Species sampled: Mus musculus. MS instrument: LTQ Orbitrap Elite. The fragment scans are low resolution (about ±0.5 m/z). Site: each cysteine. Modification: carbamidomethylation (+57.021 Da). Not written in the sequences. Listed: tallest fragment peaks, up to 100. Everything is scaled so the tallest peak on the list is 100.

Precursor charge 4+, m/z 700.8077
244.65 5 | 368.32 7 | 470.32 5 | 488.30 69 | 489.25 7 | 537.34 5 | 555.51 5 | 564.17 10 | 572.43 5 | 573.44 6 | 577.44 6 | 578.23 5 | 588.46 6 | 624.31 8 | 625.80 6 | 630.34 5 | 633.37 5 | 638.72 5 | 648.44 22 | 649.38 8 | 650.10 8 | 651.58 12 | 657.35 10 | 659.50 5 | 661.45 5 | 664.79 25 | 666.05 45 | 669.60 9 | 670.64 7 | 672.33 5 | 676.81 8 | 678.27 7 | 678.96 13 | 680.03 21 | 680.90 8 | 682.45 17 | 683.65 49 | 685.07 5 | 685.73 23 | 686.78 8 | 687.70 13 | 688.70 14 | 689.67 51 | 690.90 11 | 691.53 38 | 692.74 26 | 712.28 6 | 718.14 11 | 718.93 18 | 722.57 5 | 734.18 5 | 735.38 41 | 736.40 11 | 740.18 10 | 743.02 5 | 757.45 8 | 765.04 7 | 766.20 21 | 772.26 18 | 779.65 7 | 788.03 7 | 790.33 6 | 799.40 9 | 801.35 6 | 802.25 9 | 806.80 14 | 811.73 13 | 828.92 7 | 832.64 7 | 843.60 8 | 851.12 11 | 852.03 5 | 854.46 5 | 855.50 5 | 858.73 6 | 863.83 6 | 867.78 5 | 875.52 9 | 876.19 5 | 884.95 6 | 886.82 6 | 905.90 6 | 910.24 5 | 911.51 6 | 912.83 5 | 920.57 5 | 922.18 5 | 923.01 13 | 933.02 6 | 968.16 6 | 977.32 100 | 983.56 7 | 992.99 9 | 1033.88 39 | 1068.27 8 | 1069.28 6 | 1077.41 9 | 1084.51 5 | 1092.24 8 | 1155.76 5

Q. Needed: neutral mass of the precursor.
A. Neutral mass: 2799.202 Da; formula: (m/z − 1.00728) × 4.

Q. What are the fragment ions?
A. y4 = 488.30, y5 +C = 648.44, y6 +S = 735.38, b13(2+) = 811.73, b16(2+) +SED = 977.32, b17(2+) +I = 1033.88, b17(3+) = 689.67, b18(2+) +S = 1077.41, y4-18 = 470.32, y16(3+) or b17-18(3+) = 683.65, y4 isotope = 489.25, y5 isotope = 649.38

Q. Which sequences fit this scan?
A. AAFPLHDCRFNYESEDISCPSER (99%)

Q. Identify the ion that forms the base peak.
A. m/z 977.32: b16(2+), the first 16 residues (AAFPLHDCRFNYESED), charge 2+.

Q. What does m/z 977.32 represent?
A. The peak at m/z 977.32 is assigned to b16(2+), which represents the first 16 residues (AAFPLHDCRFNYESED), charge 2+.

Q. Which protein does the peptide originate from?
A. Anoctamin-6 (Ano6, Q6P9J9), residues 244 to 266.